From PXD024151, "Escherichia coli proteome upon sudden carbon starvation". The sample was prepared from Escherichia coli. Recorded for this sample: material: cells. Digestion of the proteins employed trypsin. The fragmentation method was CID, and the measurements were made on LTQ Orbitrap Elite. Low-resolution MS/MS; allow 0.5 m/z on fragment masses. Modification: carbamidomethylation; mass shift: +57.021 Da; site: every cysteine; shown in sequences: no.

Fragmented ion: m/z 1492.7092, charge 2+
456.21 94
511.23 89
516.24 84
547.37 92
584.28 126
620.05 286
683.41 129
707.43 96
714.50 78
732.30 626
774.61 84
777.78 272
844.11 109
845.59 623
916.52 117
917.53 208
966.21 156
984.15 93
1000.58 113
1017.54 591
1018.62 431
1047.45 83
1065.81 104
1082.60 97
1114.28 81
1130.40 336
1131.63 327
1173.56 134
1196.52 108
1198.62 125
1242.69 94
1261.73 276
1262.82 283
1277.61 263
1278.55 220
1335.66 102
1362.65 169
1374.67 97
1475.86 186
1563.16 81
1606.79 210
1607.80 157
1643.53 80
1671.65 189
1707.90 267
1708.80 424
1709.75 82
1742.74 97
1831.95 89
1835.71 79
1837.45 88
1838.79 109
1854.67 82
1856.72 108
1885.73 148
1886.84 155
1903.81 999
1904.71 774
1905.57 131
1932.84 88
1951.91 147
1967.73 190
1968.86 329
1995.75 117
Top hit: ADNSM(+15.99)FIGNDPVTDETMITALNALTEGK - good
PTMs: oxidation on M5
Elemental formula: C125H202N32O48S2
Theoretical neutral mass: 2983.3791 Da
Mass error: +8.3 ppm
Bonds covered: 12 of 27
Protein's organism: Escherichia coli
Measured neutral mass: 2983.404 Da
What each peak is:
547.37	y5
714.50	y7-H2O
732.30	y7
845.59	y8
916.52	y9
966.21	b9
1000.58	y10-NH3
1017.54	y10
1018.62	y10+i
1130.40	y11
1261.73	y12
1277.61	b12
1278.55	b12+i
1362.65	y13
1606.79	y15
1607.80	y15+i
1707.90	y16
1854.67	b17
1903.81	y18
1904.71	y18+i
1967.73	b18